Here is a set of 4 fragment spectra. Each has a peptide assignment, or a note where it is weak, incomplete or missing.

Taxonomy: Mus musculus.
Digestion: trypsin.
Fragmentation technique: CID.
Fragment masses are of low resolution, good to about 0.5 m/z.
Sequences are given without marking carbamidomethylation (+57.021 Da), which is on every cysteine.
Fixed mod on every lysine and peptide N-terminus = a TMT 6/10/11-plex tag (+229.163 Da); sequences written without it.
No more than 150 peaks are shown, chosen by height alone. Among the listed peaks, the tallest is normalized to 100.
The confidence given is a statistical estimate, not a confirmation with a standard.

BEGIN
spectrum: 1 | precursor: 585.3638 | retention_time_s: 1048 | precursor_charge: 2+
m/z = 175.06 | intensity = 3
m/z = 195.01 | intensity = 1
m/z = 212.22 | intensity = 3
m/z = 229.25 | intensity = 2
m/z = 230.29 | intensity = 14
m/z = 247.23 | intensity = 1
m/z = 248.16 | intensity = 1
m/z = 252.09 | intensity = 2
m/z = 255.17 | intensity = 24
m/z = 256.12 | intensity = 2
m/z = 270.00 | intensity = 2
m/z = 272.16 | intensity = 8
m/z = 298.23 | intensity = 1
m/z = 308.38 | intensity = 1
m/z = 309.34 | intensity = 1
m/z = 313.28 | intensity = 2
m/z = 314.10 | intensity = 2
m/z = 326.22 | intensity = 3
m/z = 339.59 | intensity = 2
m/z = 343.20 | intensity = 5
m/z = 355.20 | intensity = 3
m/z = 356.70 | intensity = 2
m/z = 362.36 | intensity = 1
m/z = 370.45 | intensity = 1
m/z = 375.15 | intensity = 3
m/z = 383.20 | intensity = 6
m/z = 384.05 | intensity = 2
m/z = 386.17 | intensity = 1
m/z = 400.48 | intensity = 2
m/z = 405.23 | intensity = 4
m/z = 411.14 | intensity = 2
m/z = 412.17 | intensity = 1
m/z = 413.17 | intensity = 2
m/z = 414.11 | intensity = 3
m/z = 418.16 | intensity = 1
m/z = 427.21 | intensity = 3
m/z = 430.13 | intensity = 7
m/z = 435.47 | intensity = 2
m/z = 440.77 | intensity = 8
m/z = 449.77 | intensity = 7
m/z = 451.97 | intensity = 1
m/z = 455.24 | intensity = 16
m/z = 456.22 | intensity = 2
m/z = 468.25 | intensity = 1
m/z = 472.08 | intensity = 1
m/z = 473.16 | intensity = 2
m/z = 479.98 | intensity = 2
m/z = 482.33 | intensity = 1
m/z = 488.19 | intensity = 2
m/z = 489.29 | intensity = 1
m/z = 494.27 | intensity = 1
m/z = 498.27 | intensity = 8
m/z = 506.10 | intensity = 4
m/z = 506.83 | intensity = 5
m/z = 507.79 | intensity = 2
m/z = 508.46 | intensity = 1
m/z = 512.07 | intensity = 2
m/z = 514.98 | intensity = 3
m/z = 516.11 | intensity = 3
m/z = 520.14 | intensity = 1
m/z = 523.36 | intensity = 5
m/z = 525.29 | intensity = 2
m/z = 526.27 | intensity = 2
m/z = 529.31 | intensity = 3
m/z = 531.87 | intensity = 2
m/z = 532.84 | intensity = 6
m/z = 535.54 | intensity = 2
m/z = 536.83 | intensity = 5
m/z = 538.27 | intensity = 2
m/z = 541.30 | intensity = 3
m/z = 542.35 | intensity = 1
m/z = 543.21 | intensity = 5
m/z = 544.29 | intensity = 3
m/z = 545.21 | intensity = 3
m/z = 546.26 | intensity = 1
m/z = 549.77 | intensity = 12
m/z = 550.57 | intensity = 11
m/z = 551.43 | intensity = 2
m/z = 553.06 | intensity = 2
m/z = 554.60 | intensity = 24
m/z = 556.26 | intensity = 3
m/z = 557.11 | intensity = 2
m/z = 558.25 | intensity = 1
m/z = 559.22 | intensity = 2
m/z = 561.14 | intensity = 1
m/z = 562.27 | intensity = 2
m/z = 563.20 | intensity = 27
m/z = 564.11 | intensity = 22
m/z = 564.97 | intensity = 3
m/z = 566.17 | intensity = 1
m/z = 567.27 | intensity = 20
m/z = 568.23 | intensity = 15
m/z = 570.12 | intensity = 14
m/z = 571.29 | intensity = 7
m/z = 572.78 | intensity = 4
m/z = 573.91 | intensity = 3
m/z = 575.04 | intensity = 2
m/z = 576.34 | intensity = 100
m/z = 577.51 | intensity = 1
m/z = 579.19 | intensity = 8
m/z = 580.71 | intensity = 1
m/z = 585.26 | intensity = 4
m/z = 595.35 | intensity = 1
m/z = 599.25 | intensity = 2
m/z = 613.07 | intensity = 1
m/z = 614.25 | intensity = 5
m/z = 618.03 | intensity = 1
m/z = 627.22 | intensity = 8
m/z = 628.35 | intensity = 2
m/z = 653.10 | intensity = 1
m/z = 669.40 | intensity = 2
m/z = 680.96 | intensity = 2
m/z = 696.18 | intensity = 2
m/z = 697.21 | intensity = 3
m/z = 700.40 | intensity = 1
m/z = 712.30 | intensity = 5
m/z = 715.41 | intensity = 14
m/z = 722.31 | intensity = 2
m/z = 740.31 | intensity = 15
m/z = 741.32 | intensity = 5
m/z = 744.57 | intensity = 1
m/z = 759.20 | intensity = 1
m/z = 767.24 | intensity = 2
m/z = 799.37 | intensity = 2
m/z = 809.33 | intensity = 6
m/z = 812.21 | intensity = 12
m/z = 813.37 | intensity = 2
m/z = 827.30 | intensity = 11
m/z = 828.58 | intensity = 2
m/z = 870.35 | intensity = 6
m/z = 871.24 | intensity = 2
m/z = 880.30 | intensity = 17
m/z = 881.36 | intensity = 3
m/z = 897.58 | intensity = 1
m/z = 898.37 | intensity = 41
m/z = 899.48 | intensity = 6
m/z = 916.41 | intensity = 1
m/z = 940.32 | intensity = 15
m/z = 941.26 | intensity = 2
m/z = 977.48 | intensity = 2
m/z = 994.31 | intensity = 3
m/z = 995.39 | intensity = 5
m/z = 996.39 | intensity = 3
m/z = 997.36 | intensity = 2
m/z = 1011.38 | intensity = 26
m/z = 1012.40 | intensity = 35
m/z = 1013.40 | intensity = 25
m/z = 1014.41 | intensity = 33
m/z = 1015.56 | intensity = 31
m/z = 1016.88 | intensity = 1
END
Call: VVQAISAPR
ID confidence: 0.99
Chemical formula: C49[13C]4H93N14[15N]O14
From protein: Cyclic nucleotide-binding domain-containing protein 2 (Cnbd2, Q9D5U8)
Order taken from the database: V1-Q3
Annotated peaks: 175.06 -> y_1 | 343.20 -> y_3 | 430.13 -> y_4 | 538.27 -> b_3-H2O | 543.21 -> y_5 | 556.26 -> b_3 | 576.34 -> prec-H2O²⁺ | 614.25 -> y_6 | 627.22 -> b_4 | 628.35 -> b_4 isotope | 740.31 -> b_5 | 741.32 -> b_5 isotope | 809.33 -> b_6-H2O | 827.30 -> b_6 | 880.30 -> b_7-H2O | 898.37 -> b_7 | 899.48 -> b_7 isotope | 995.39 -> b_8 | 996.39 -> b_8 isotope

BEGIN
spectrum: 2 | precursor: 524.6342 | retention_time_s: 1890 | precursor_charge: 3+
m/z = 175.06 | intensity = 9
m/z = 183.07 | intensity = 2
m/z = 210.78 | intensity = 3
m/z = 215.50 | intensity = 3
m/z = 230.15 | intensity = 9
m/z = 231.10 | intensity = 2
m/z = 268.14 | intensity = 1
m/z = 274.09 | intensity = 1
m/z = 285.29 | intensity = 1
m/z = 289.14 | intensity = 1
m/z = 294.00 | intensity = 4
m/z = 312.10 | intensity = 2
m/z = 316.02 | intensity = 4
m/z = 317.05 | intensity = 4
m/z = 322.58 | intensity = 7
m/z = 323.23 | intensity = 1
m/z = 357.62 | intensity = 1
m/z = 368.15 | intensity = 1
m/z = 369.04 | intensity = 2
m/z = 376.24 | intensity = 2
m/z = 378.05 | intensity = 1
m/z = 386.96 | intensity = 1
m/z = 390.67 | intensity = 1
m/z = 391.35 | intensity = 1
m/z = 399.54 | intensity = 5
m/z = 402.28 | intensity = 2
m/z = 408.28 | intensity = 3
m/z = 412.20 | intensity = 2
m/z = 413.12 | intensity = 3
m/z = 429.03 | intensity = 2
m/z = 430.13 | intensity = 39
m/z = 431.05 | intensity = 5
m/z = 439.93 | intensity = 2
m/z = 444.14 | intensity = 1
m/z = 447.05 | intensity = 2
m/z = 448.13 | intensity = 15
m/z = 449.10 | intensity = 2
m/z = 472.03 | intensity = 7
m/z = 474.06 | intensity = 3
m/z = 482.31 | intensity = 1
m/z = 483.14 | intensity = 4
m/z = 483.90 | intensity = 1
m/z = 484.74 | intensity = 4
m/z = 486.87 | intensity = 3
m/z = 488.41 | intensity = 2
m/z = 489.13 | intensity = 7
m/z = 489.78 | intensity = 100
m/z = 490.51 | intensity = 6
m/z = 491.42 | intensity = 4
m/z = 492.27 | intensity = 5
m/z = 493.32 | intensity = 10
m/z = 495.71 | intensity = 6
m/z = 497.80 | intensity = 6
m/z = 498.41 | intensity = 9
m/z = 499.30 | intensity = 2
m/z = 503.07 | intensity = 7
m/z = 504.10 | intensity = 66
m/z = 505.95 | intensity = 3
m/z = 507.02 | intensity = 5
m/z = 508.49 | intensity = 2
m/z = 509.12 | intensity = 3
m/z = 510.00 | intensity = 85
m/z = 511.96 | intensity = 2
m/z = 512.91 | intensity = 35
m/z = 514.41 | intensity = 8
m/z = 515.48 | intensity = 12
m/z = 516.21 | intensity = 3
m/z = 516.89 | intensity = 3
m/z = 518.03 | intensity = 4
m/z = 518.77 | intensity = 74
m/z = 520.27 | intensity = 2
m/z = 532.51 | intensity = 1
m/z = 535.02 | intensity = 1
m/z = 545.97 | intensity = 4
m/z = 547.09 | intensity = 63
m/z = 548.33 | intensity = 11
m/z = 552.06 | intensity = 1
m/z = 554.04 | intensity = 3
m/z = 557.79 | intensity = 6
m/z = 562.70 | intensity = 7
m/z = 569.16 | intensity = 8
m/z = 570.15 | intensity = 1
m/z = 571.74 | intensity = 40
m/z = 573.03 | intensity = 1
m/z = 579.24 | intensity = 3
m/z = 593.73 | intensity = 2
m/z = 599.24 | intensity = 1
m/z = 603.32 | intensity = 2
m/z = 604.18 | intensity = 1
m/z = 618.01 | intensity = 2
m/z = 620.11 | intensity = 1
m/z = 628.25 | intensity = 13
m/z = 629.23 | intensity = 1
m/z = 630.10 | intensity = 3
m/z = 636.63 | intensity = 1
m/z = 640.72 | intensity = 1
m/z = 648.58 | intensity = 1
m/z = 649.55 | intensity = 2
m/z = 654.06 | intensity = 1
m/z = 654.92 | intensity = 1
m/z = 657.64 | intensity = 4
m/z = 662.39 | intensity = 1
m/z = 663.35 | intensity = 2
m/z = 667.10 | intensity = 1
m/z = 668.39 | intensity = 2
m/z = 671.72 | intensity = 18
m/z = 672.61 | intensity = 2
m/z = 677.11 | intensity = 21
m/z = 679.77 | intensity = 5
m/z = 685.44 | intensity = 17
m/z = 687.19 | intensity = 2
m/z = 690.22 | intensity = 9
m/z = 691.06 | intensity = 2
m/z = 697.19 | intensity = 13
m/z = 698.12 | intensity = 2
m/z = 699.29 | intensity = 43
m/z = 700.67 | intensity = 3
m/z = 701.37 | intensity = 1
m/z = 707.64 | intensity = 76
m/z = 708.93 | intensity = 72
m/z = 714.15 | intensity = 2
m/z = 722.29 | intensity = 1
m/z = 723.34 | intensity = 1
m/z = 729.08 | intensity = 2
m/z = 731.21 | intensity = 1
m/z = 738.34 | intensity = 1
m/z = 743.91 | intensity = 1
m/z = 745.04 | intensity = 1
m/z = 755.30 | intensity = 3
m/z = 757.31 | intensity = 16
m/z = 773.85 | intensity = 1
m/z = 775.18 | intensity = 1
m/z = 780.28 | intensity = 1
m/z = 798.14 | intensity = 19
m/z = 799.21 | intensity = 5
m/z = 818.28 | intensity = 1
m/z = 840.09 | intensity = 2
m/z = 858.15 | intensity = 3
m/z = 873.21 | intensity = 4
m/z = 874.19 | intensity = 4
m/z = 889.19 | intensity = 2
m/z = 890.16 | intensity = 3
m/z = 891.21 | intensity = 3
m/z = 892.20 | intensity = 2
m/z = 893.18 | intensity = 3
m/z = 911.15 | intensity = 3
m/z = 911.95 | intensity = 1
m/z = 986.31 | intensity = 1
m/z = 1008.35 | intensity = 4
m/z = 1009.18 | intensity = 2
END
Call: SMVPLTQRPGTR
ID confidence: 0.99
Chemical formula: C64[13C]4H119N20[15N]O19S
From protein: EKC/KEOPS complex subunit Lage3 (Lage3, Q9CR70)
Order taken from the database: P4-L5, T6-R8, P9-T11
Annotated peaks: 175.06 -> y_1 | 316.02 -> y_3-NH3 | 317.05 -> b_1 | 408.28 -> y_7²⁺ | 430.13 -> y_4 | 431.05 -> y_4 isotope | 448.13 -> b_2 | 449.10 -> b_2 isotope | 512.91 -> y_9²⁺ | 518.77 -> prec-H2O³⁺ | 547.09 -> b_3 | 571.74 -> b_8²⁺ | 628.25 -> y_11²⁺ | 690.22 -> b_11-H2O²⁺ | 697.19 -> y_6-NH3 | 698.12 -> y_6-NH3 isotope | 699.29 -> b_11²⁺ | 757.31 -> b_5

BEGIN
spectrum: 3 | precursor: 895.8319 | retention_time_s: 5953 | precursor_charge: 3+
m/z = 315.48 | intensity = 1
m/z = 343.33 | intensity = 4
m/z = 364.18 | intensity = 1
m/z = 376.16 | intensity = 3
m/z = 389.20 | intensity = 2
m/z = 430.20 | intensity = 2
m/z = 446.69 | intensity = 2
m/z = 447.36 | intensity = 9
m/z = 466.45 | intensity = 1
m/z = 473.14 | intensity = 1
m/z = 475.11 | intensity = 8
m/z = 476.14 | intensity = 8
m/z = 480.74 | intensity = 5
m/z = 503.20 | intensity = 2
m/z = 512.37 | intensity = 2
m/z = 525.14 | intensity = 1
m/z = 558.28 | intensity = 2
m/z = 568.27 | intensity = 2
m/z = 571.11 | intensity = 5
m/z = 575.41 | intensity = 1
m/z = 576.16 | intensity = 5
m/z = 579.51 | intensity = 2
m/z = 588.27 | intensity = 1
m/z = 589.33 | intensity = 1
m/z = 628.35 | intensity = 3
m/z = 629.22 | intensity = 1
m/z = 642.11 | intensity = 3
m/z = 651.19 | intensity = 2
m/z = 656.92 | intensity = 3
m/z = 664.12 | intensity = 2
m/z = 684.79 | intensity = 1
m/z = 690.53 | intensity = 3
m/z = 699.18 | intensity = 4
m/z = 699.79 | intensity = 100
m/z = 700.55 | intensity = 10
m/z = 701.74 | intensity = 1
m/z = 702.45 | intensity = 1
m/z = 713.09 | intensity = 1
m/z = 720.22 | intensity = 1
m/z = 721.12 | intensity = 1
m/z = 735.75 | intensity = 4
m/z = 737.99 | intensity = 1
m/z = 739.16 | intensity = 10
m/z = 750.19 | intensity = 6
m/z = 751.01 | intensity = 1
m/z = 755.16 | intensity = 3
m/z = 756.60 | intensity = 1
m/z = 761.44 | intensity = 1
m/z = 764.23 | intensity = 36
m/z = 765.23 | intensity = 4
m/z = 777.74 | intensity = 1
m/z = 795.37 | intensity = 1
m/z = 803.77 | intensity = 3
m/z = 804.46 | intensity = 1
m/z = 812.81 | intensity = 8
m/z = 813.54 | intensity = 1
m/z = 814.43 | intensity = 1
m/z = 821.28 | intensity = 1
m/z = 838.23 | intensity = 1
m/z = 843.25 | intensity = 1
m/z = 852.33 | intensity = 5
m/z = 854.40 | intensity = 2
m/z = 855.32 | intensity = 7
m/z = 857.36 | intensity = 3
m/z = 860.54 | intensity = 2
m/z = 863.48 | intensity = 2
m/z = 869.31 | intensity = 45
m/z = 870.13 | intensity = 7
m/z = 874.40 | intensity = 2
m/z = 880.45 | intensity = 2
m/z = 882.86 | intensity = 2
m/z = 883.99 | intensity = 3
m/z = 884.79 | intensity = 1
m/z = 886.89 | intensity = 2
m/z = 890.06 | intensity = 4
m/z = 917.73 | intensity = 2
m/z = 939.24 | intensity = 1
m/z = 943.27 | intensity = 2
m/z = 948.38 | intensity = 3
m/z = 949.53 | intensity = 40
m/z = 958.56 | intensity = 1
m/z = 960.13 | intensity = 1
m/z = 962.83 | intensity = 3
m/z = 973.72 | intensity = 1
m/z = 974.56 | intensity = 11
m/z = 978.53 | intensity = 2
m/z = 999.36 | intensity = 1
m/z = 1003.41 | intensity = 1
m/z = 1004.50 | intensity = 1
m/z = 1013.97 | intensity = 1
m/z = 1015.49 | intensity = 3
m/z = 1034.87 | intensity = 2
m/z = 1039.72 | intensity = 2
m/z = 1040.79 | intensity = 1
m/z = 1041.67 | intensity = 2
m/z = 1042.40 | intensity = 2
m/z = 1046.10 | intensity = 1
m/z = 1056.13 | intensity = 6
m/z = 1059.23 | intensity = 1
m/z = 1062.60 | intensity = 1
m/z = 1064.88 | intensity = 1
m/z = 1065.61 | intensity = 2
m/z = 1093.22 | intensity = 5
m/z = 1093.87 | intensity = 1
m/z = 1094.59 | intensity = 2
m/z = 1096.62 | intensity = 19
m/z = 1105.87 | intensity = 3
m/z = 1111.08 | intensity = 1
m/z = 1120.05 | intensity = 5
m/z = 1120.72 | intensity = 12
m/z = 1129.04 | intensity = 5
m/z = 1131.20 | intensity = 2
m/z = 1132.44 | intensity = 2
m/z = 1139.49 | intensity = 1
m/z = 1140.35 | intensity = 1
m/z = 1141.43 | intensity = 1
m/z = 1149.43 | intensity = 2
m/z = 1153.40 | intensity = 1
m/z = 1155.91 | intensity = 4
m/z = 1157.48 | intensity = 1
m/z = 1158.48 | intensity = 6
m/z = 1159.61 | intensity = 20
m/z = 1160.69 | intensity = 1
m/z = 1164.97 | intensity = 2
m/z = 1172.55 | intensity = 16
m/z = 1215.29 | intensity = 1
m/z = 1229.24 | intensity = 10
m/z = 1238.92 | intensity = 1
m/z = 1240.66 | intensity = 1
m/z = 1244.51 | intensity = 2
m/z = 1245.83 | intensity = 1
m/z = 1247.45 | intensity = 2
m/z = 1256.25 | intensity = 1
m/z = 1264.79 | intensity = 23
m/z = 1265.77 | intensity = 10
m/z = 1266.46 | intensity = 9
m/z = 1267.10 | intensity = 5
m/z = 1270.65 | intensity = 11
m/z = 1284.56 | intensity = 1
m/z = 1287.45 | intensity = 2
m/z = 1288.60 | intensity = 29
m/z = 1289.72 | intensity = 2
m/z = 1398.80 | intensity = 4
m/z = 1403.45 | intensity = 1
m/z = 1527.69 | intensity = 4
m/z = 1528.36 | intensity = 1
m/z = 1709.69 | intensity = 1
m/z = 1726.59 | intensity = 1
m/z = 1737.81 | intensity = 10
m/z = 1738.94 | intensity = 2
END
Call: CLGAIITTVGPELQGNAATISTIR
ID confidence: 0.90
Chemical formula: C113[13C]4H202N31[15N]O37S
From protein: HEAT repeat-containing protein 5B (Heatr5b, Q8C547)
Order taken from the database: C1-I6, T7-V9, G10-E12, L13-A18, T19-I20, S21-R24
Annotated peaks: 475.11 -> a_2 | 476.14 -> y_4 | 690.53 -> y_6 | 764.23 -> y_15²⁺ | 857.36 -> b_6 | 890.06 -> prec-H2O³⁺ | 1096.62 -> b_20-H2O²⁺ | 1105.87 -> b_20²⁺ | 1158.48 -> b_9 | 1244.51 -> y_12 | 1527.69 -> y_15

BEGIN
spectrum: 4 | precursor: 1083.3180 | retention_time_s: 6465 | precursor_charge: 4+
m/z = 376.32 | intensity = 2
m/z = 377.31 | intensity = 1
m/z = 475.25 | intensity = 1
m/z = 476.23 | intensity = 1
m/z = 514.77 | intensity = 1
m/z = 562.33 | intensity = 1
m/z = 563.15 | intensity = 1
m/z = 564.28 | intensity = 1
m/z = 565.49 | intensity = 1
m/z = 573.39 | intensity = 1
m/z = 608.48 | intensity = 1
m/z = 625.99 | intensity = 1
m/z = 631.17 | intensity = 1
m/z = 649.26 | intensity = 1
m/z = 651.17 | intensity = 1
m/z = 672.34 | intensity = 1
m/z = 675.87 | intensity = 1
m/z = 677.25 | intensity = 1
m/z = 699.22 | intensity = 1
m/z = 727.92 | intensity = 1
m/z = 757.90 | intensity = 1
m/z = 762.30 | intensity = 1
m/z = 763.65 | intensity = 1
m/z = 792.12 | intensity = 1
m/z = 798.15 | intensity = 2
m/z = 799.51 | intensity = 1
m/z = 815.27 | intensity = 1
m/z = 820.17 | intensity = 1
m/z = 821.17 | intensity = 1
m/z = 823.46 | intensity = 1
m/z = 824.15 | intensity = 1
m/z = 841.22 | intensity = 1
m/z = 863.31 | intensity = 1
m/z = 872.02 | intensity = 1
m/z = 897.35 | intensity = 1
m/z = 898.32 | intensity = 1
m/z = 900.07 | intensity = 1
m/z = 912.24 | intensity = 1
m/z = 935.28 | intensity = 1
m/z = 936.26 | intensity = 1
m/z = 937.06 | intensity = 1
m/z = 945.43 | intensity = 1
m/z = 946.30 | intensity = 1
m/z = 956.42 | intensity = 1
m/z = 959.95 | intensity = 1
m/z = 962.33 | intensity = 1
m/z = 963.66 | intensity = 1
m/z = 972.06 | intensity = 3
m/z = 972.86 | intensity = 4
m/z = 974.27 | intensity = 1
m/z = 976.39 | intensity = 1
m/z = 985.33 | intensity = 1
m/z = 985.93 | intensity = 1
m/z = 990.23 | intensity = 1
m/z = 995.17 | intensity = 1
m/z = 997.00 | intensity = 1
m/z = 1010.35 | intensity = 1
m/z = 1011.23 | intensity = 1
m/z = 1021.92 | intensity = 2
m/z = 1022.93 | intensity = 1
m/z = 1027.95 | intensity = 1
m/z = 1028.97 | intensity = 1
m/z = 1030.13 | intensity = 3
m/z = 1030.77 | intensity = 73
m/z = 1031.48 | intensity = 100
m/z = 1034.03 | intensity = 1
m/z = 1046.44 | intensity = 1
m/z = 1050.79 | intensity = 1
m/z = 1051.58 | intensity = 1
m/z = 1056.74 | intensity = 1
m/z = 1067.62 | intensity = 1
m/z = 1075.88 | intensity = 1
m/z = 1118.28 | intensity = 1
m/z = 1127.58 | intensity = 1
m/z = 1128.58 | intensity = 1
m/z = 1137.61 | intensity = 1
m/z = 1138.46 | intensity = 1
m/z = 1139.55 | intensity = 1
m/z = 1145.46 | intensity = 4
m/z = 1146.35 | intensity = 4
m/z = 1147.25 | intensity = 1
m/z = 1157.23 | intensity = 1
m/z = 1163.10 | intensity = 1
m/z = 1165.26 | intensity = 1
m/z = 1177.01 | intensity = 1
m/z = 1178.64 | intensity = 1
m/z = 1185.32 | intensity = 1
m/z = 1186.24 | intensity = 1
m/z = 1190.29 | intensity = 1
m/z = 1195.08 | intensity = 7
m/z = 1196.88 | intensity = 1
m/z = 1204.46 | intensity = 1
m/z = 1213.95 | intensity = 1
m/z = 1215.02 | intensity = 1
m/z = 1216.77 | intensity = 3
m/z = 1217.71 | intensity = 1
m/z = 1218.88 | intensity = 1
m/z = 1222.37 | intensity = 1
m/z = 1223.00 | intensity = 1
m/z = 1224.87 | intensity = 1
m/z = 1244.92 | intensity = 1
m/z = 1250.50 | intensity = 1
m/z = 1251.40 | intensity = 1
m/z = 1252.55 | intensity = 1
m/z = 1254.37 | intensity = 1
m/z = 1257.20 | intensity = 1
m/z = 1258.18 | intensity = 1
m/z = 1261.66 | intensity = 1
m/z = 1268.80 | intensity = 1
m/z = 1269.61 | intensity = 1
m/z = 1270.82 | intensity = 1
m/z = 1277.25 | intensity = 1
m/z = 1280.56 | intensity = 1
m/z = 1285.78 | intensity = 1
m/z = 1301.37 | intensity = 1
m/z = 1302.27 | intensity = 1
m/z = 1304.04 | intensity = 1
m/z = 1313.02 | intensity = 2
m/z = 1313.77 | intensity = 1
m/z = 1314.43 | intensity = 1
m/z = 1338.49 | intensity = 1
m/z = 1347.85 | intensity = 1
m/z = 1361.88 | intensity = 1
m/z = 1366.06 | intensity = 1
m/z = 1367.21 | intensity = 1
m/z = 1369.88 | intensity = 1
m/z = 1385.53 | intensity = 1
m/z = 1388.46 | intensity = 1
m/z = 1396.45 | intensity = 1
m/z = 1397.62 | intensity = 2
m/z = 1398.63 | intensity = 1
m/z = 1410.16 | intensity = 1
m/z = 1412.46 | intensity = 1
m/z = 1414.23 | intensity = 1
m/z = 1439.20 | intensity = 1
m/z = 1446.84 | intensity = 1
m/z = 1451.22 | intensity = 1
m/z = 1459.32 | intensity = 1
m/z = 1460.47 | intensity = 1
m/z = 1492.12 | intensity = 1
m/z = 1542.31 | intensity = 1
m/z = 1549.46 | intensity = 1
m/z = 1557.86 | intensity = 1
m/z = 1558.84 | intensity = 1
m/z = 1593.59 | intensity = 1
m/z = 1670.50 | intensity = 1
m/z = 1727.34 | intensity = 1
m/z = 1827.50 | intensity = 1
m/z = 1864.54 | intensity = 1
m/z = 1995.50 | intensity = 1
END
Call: TELVSSVTVAPVTSENVNPVCSGGAGPAAVGNSETLSSVK
ID confidence: 0.60
Annotated peaks: 376.32 -> y_1 | 377.31 -> y_1 isotope | 972.06 -> b_17²⁺ | 1030.77 -> y_20-H2O²⁺ | 1031.48 -> y_20-NH3²⁺ | 1145.46 -> b_9 | 1195.08 -> y_23²⁺ | 1216.77 -> b_10 | 1217.71 -> b_10 isotope